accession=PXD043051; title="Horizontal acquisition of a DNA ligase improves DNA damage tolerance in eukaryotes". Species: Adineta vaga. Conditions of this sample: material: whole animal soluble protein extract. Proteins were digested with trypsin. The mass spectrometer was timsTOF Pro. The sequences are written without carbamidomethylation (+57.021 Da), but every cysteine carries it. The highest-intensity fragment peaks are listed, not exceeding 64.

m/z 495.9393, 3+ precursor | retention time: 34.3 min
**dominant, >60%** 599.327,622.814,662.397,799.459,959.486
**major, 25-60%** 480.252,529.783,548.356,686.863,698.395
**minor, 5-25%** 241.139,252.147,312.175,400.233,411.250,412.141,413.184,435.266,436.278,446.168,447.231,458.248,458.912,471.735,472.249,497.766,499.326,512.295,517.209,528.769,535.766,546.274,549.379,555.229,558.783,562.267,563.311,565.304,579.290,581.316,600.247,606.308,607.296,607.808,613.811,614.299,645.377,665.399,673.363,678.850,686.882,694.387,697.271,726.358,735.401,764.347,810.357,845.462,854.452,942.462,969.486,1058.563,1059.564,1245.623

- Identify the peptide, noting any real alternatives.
  1) LKDAVCHNLLFR (99%)

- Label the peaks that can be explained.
  y6²⁺ (400.233), int CHN (412.141), y3 (435.266), int DAVC (446.168), y7-NH3²⁺ (471.735), y7²⁺ (480.252), y8²⁺ (529.783), y4 (548.356), y9²⁺ (565.304), y10-H2O²⁺ (613.811), y10-NH3²⁺ (614.299), y10²⁺ (622.814), y5-NH3 (645.377), y5 (662.397), y11²⁺ (686.863), y6 (799.459), y7-NH3 (942.462), y7 (959.486), y8 (1058.563)

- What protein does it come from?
  Cyclic nucleotide-binding domain-containing protein (XAT740_LOCUS8282, A0A814A1J3, Adineta ricciae), residues 210 to 221 (not unique: other genes encoding it, 2).

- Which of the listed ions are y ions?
  y3, y4, y5, y6, y7, y8, y9, y10 and y11.

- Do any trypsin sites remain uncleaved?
  Yes: after K2 (1 in all).

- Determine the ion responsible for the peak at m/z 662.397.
  The m/z 662.397 peak is y5, meaning the last 5 residues (NLLFR), charge 1+.